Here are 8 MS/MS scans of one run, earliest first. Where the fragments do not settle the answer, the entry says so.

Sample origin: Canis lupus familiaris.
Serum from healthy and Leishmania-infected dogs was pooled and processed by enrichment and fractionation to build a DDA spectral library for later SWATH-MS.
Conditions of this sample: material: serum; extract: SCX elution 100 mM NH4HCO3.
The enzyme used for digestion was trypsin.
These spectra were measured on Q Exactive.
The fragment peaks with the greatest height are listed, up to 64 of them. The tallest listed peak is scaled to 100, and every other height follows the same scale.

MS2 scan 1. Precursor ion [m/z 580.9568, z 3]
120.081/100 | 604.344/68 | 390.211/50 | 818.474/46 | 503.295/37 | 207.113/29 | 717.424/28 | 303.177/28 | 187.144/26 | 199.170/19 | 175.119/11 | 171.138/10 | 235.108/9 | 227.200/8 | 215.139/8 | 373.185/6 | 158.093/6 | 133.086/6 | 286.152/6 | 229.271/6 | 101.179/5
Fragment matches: [(175.119, "y1 +R"), (303.177, "y3 +GA"), (390.211, "y4 +S"), (503.295, "y5 +I"), (604.344, "y6 +T"), (717.424, "y7 +L"), (818.474, "y8 +T"), (235.108, "b2 +FS"), (158.093, "y1-NH3"), (286.152, "y3-NH3"), (373.185, "y4-NH3"), (207.113, "a2"), (187.144, "TL-CO internal"), (215.139, "TL internal"), (120.081, "immonium F")]
Proposed peptide: FSGSNSGNTATLTISGAR
Estimated confidence: 0.90
Backbone bonds with an ion: 8 of 17
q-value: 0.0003

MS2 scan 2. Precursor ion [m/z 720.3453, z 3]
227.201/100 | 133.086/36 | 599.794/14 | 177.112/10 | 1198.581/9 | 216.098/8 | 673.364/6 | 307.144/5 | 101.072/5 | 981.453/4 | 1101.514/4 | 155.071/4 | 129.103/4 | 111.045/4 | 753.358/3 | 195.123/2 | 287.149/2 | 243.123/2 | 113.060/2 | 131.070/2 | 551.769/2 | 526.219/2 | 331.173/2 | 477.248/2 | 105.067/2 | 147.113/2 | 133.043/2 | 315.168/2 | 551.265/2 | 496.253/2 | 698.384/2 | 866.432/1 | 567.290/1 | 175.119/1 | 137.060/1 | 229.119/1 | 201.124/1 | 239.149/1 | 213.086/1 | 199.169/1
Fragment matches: [(147.113, "y1 +K"), (307.144, "y2 +C(cam)"), (477.248, "y4 +GI"), (673.364, "y6 +PV"), (1101.514, "y10"), (551.265, "y10++"), (1198.581, "y11 +P"), (599.794, "y11++"), (216.098, "b2 +SQ"), (315.168, "b3 +V"), (129.103, "y1-H2O"), (526.219, "PPDSE internal"), (101.072, "immonium Q"), (133.043, "immonium C(cam)"), (551.769, "y10++ iso1")]
Proposed peptide: SQVSSC(cam)ALQPPDSEPVGIC(cam)K
Estimated confidence: 0.90
Backbone bonds with an ion: 8 of 19
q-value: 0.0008
Protein match: Fetuin B (FETUB, A0A8C0NZ33)
Taxon: Canis lupus

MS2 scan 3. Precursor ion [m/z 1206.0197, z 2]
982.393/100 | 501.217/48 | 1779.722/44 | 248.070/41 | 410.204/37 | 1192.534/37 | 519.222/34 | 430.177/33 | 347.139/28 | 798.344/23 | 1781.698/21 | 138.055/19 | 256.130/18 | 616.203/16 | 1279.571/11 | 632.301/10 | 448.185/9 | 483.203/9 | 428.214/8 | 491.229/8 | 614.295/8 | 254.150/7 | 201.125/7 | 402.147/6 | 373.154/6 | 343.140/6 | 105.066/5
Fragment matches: [(982.393, "y8"), (1192.534, "y10 +PL"), (1279.571, "y11 +S"), (1779.722, "y15"), (248.070, "b2 +SC(cam)"), (347.139, "b3 +V"), (448.185, "b4 +T"), (519.222, "b5 +A"), (632.301, "b6 +I"), (430.177, "b4-H2O"), (501.217, "b5-H2O"), (614.295, "b6-H2O"), (491.229, "a5"), (201.125, "VT internal"), (616.203, "PC(cam)NED internal")]
Proposed peptide: SC(cam)VTAIPDQC(cam)SPLPC(cam)NEDGYK
Estimated confidence: 0.90
Backbone bonds with an ion: 8 of 20
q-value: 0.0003

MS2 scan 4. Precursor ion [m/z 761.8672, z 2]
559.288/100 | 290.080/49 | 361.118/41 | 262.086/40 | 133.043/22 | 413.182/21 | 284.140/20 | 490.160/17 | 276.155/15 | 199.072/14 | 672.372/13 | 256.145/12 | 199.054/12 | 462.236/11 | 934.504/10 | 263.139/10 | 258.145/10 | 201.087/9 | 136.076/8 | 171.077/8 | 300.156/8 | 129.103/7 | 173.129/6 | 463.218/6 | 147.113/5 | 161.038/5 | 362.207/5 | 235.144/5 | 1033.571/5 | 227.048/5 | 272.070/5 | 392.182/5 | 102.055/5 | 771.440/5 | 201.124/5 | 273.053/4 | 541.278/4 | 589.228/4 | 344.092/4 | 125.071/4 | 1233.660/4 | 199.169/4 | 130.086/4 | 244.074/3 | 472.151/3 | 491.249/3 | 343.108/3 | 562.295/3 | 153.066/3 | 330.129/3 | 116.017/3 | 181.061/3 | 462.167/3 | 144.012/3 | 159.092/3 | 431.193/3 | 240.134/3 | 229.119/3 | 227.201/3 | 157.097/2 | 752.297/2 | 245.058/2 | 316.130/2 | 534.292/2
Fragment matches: [(147.113, "y1 +K"), (276.155, "y2 +E"), (462.236, "y3 +W"), (559.288, "y4 +P"), (672.372, "y5 +I"), (771.440, "y6 +V"), (934.504, "y7 +Y"), (1033.571, "y8 +V"), (1233.660, "y10 +AE"), (290.080, "b2 +C(cam)E"), (361.118, "b3 +A"), (490.160, "b4 +E"), (589.228, "b5 +V"), (752.297, "b6 +Y"), (129.103, "y1-H2O"), (130.086, "y1-NH3"), (258.145, "y2-H2O"), (541.278, "y4-H2O"), (272.070, "b2-H2O"), (343.108, "b3-H2O"), (472.151, "b4-H2O"), (133.043, "a1"), (262.086, "a2"), (462.167, "a4"), (201.087, "EA internal"), (201.124, "EV-CO internal"), (229.119, "EV internal"), (235.144, "VY-CO internal"), (256.145, "PW-CO internal"), (263.139, "VY internal"), (284.140, "PW internal"), (300.156, "AEV internal"), (316.130, "WE internal"), (330.129, "EAE internal"), (362.207, "VYV internal"), (392.182, "EVY internal"), (413.182, "PWE internal"), (463.218, "AEVY internal"), (491.249, "EVYV internal"), (102.055, "immonium E"), (136.076, "immonium Y"), (159.092, "immonium W")]
Proposed peptide: C(cam)EAEVYVIPWEK
Estimated confidence: 0.99
Backbone bonds with an ion: 10 of 11
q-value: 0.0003

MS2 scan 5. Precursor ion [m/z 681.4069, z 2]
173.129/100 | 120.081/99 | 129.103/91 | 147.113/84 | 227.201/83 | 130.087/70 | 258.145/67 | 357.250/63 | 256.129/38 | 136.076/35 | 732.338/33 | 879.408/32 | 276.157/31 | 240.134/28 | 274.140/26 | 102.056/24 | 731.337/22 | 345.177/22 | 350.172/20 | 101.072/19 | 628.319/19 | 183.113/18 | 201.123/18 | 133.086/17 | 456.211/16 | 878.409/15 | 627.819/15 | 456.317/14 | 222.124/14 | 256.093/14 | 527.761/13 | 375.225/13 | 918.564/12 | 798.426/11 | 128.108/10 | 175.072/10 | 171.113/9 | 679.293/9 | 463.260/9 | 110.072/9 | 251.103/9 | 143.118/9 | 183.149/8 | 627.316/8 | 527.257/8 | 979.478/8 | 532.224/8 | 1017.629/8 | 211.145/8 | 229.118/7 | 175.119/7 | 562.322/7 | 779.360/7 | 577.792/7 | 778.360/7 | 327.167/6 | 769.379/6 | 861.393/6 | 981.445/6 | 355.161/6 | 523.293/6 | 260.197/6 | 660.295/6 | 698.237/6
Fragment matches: [(147.113, "y1 +K"), (260.197, "y2 +L"), (357.250, "y3 +P"), (456.317, "y4 +V"), (918.564, "y8"), (1017.629, "y9 +V"), (175.072, "b2 +SS"), (274.140, "b3 +V"), (345.177, "b4 +A"), (129.103, "y1-H2O"), (130.087, "y1-NH3"), (256.129, "b3-H2O"), (327.167, "b4-H2O"), (240.134, "SVA-H2O internal"), (258.145, "SVA internal"), (350.172, "VSY internal"), (136.076, "immonium Y")]
Proposed peptide: SSVAVSYVIVPLK
Estimated confidence: 0.99
Backbone bonds with an ion: 8 of 12
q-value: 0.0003
Protein match: Complement C3 (C3, A0A8C0NYP3)
Taxon: Canis lupus

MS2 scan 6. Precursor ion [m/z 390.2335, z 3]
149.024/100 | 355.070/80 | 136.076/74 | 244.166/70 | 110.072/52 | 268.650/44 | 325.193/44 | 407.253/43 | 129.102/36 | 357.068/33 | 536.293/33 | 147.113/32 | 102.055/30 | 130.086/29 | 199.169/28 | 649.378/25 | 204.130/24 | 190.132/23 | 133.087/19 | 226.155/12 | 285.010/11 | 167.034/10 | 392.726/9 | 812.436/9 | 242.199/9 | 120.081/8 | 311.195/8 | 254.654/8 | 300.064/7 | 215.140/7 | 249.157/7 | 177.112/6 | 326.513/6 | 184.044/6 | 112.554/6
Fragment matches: [(147.113, "y1 +K"), (536.293, "b4"), (268.650, "b4++"), (649.378, "b5 +L"), (325.193, "b5++"), (129.102, "y1-H2O"), (130.086, "y1-NH3"), (102.055, "immonium E"), (110.072, "immonium H"), (136.076, "immonium Y")]
Proposed peptide: RHELLPIYK
Estimated confidence: 0.85
Other contenders: something unlisted (0.15)
Backbone bonds with an ion: 3 of 8
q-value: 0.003
Protein match: Zinc finger C2HC domain-containing protein 1A (A0A8C0N1M3)
Taxon: Canis lupus

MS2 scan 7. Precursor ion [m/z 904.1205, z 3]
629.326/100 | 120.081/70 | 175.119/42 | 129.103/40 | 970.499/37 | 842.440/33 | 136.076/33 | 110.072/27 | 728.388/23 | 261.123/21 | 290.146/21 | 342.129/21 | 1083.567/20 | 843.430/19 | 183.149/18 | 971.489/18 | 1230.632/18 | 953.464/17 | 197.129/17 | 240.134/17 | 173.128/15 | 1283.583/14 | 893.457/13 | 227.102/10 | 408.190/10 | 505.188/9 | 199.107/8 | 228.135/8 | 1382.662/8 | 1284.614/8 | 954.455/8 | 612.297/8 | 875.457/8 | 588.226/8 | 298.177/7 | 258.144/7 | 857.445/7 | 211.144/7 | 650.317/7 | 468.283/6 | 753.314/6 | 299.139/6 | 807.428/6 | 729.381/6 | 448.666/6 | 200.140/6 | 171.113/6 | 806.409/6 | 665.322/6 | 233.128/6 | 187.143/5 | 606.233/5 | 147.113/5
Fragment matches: [(175.119, "y1 +R"), (290.146, "y2 +D"), (629.326, "y5 +PLE"), (728.388, "y6 +V"), (842.440, "y7 +N"), (970.499, "y8 +Q"), (1083.567, "y9 +I"), (1230.632, "y10 +F"), (258.144, "b2 +EK"), (665.322, "b5 +PYF"), (875.457, "b7 +PI"), (612.297, "y5-NH3"), (953.464, "y8-NH3"), (240.134, "b2-H2O"), (857.445, "b7-H2O"), (183.149, "PI-CO internal"), (197.129, "VP internal"), (199.107, "PE-CO internal"), (211.144, "PI internal"), (227.102, "PE internal"), (233.128, "PY-CO internal"), (261.123, "PY internal"), (342.129, "PED internal"), (408.190, "PYF internal"), (505.188, "PEDY internal"), (120.081, "immonium F"), (136.076, "immonium Y")]
Proposed peptide: EKPYFPIPEDYTFIQNVPLEDR
Estimated confidence: 0.99
Backbone bonds with an ion: 11 of 21
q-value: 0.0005
Protein match: Heterogeneous nuclear ribonucleoprotein U (HNRNPU, A0A8C0Q5X6)
Taxon: Canis lupus

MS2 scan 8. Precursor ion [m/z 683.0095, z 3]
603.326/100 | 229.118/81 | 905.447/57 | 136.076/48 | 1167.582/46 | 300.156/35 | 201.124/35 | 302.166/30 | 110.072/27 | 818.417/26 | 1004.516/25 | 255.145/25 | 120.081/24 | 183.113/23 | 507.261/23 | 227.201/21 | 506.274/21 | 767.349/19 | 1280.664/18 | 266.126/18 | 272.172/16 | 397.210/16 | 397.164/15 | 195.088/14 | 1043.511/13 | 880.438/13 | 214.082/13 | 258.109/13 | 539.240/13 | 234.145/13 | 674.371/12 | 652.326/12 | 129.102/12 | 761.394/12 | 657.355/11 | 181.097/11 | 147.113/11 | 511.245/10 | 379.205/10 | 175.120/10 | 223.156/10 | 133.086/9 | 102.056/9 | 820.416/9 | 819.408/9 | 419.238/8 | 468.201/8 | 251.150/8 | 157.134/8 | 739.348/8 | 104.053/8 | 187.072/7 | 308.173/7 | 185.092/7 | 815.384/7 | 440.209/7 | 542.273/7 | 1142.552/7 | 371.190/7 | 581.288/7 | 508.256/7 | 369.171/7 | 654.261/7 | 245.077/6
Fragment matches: [(175.120, "y1 +R"), (905.447, "y7"), (1004.516, "y8 +V"), (1043.511, "b11"), (1142.552, "b12 +V"), (185.092, "b2-H2O"), (102.056, "immonium E"), (110.072, "immonium H"), (136.076, "immonium Y")]
Proposed peptide: TTGGTPVDSNLVTYELHSR
Estimated confidence: 0.60
Other contenders: something unlisted (0.40)